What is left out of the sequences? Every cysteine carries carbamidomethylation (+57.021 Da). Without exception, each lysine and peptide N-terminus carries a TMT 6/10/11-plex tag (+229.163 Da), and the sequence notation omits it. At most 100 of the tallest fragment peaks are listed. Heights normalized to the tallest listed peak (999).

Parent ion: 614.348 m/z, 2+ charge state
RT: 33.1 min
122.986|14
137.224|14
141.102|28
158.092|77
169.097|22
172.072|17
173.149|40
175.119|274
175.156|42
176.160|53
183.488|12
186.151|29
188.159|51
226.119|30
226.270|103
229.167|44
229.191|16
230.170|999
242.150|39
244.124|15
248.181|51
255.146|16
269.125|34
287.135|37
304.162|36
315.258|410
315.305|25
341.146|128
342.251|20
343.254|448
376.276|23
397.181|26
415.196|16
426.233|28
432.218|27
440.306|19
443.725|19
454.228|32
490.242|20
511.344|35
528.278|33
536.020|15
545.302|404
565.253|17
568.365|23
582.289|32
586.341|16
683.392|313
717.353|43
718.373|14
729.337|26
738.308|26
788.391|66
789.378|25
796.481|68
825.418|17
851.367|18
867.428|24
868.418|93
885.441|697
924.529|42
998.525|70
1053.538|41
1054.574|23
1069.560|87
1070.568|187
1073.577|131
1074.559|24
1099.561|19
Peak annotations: int PA-CO (141.10), y1-NH3 (158.09), int PA (169.10), y1 (175.12), int PAG (226.12), intact tag (230.17), int LQ (242.15), y2-NH3 (287.14), y2 (304.16), a1 (315.26), int PAGD (341.15), b1 (343.25), y3-NH3 (415.20), y3 (432.22), b2 (440.31), int PAGDL (454.23), b3 (511.34), y4-NH3 (528.28), y4 (545.30), b4 (568.37), int PAGDLQ (582.29), b5 (683.39), y6 (717.35), y7 (788.39), b6 (796.48), y8-H2O (867.43), y8-NH3 (868.42), y8 (885.44), b7 (924.53)
First choice: LPAGDLQER (0.99)
Modified residues: only the fixed ones
Monoisotopic mass: 1226.6822 Da
Share of listed intensity explained: 75%
Protein's organism: Homo sapiens
Measured neutral mass: 1226.681 Da

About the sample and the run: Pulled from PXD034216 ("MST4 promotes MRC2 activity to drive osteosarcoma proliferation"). The analysed material came from Homo sapiens. Digestion of the proteins employed trypsin. Acquisition: HCD on Orbitrap Fusion.